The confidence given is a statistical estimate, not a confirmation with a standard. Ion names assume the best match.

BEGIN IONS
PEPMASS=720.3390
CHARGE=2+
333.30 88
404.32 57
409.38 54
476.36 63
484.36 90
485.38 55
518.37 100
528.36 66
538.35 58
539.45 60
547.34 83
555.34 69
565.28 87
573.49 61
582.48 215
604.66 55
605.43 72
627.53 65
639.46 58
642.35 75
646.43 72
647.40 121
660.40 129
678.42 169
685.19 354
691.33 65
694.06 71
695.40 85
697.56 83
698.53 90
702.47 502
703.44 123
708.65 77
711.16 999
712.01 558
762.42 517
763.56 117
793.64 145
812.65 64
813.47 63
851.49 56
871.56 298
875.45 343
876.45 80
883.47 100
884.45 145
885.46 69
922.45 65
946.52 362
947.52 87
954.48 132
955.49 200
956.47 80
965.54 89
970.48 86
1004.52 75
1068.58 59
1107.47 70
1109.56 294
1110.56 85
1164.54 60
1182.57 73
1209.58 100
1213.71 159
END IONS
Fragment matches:
| m/z | ion |
|---|---|
| 333.30 | y3 |
| 404.32 | y4 |
| 518.37 | y5 |
| 647.40 | y6 |
| 762.42 | y7 |
| 875.45 | y8 |
| 946.52 | y9 |
| 1109.56 | y10 |
| 555.34 | y10^2+ |
| 565.28 | b6 |
| 678.42 | b7 |
| 922.45 | b9 |
| 1107.47 | b11 |
| 1164.54 | b12 |
| 476.36 | b5-H2O |
| 547.34 | b6-H2O |
| 660.40 | b7-H2O |
| 711.16 | parent-H2O^2+ |
| 763.56 | y7 isotope |
| 876.45 | y8 isotope |
| 947.52 | y9 isotope |
| 1110.56 | y10 isotope |
Proposed sequence: GSSVYALDENAGTR [0.99]
Modifications: none; Calculated monoisotopic mass: 1438.6688 Da; Mass error: -3.7 ppm; Matched intensity: 44%; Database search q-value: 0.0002; From protein: Uncharacterized protein (A0A8W8M973); Position in protein: 88-101; Organism: Magallana gigas; Neutral mass: 1438.663 Da; Order taken from the database: G1-V4, T13-R14

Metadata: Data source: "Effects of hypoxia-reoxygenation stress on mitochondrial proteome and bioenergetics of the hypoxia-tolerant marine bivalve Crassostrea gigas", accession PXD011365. Material from Magallana gigas was analysed. Experimental condition: material: gill mitochondria; extract: phosphoprotein-enriched mitochondrial proteins. Protease: trypsin. The fragment scans are low resolution (about ±0.5 m/z).